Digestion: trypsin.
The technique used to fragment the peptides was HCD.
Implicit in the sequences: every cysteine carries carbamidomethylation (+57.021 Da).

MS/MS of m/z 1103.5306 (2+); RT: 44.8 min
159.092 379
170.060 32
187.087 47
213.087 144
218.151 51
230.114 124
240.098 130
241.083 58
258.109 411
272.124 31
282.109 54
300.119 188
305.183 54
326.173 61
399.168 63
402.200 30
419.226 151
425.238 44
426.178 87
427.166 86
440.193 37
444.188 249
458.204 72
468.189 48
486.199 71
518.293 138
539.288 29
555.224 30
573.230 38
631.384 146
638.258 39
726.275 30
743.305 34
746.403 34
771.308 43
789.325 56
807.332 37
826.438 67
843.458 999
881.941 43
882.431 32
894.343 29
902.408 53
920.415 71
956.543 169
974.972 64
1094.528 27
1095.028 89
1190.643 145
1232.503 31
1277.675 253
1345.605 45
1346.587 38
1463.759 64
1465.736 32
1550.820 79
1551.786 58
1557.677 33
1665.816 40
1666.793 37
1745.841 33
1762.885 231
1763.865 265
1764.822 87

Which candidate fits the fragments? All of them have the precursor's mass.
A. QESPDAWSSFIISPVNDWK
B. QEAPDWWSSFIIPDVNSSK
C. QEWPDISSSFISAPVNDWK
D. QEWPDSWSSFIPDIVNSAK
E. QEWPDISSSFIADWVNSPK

Answer: D
Matched b and y fragment ions: 2 for A, 3 for B, 6 for C, 18 for D and 6 for E.

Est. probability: 99%
Ions assigned: 218.151 = y2+; 305.183 = y3+; 419.226 = y4+; 518.293 = y5+; 631.384 = y6+; 746.403 = y7+; 843.458 = y8+; 956.543 = y9+; 1190.643 = y11+; 1277.675 = y12+; 1463.759 = y13+; 1665.816 = y15+; 1762.885 = y16+; 881.941 = y16++; 974.972 = y17++; 258.109 = b2+; 444.188 = b3+; 743.305 = b6+; 402.200 = y4-NH3+; 826.438 = y8-NH3+; 1745.841 = y16-NH3+; 240.098 = b2-H2O+; 241.083 = b2-NH3+; 426.178 = b3-H2O+; 427.166 = b3-NH3+; 638.258 = b5-H2O+; 726.275 = b6-NH3+; 1232.503 = b10-H2O+; 1345.605 = b11-H2O+; 1346.587 = b11-NH3+; 1557.677 = b13-H2O+; 230.114 = a2+; 1094.528 = precursor-H2O++; 1095.028 = precursor-NH3++; 213.087 = int. PD; 282.109 = int. PDS-H2O; 300.119 = int. PDS; 326.173 = int. IPD; 399.168 = int. WPD; 425.238 = int. PDIV; 486.199 = int. WPDS; 573.230 = int. PDSWS; 159.092 = imm. W